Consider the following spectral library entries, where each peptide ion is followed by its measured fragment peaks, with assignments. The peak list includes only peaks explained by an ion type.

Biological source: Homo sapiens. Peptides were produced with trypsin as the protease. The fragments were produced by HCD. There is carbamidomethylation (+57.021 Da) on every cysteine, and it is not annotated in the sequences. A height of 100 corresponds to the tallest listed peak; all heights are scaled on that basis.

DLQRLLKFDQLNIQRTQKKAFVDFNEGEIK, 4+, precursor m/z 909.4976
[
120.081/13 = imm(F)
129.102/32 = y1-H2O
130.086/14 = y1-NH3
147.113/29 = y1
201.123/6 = a2
260.196/52 = y2
446.261/23 = y4
507.808/6 = b8++
513.276/8 = b4
565.321/18 = b9++
575.302/7 = y5
626.361/7 = b5
689.346/12 = y6
698.857/20 = y12++
739.446/36 = b6
747.093/22 = b18+++
762.906/7 = y13++
789.793/66 = b19+++
813.471/45 = b20+++
836.120/15 = y21+++
862.493/36 = b21+++
867.534/11 = b7
880.736/13 = y29++++
880.995/31 = y29++++ iso1
881.243/31 = y29++++ iso2
895.513/50 = b22+++
905.245/54 = precursor-NH3++++
905.493/93 = precursor-NH3++++ iso1
905.743/85 = precursor-NH3++++ iso2
933.865/29 = b23+++
951.440/44 = y8
1020.891/6 = b25+++
1050.508/35 = y9
1056.093/12 = b17++
1056.593/19 = b17++ iso1
1063.915/12 = b26+++
1076.080/6 = y18++
1082.911/6 = b27+++
1111.627/9 = b9-H2O
1125.933/38 = b28+++
1126.268/100 = b28+++ iso1
1129.635/29 = b9
1133.105/16 = y19++
1163.629/12 = b29+++
1163.961/36 = b29+++ iso1
1189.651/10 = y20++
1197.578/36 = y10
1268.618/41 = y11
]
Certainty: 99%